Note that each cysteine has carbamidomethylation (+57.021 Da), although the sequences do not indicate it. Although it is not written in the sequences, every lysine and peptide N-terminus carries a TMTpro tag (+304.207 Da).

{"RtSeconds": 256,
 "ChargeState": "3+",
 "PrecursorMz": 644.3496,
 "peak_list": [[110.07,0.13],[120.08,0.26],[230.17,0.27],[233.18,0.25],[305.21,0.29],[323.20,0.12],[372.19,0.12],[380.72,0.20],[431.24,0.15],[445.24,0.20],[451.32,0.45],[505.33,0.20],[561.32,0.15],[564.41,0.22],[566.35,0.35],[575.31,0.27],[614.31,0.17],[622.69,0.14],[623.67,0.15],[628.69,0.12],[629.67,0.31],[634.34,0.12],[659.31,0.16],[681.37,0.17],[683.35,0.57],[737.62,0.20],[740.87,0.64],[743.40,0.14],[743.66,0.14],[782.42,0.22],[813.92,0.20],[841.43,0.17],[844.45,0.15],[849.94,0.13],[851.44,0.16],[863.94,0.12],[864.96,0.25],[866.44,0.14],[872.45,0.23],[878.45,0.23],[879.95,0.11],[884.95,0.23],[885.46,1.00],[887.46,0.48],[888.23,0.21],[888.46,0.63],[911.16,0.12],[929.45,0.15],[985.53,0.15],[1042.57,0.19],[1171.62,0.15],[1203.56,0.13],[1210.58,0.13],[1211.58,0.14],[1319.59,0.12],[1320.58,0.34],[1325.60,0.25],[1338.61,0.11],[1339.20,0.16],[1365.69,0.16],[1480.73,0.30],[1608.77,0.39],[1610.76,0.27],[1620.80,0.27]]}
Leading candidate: PSRDELFTDDK
Chance of being right: 99%
Calculated monoisotopic mass: 1930.0293 Da | Error: -1.2 ppm | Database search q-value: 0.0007 | Observed mass: 1930.027 Da
Peak annotations: [(451.32, "y1 +K"), (566.35, "y2 +D"), (681.37, "y3 +D"), (782.42, "y4 +T"), (1042.57, "y6 +LF"), (1171.62, "y7 +E"), (323.20, "b3++ +PSR"), (380.72, "b4++ +D"), (445.24, "b5++ +E"), (575.31, "b7++ +LF"), (1365.69, "b9 +TD"), (683.35, "b9++"), (1480.73, "b10 +D"), (740.87, "b10++"), (743.40, "b4-NH3"), (872.45, "b5-NH3"), (985.53, "b6-NH3"), (120.08, "imm F"), (305.21, "whole tag")]

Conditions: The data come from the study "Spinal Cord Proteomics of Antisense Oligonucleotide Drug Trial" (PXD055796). This sample is of Homo sapiens origin. Sample details: run type: fraction series; material: spinal cord tissue; extract: high-pH reversed-phase peptide fraction; fraction: 60. The proteins underwent trypsin digestion. Spectra from Orbitrap Astral, fragmentation method HCD.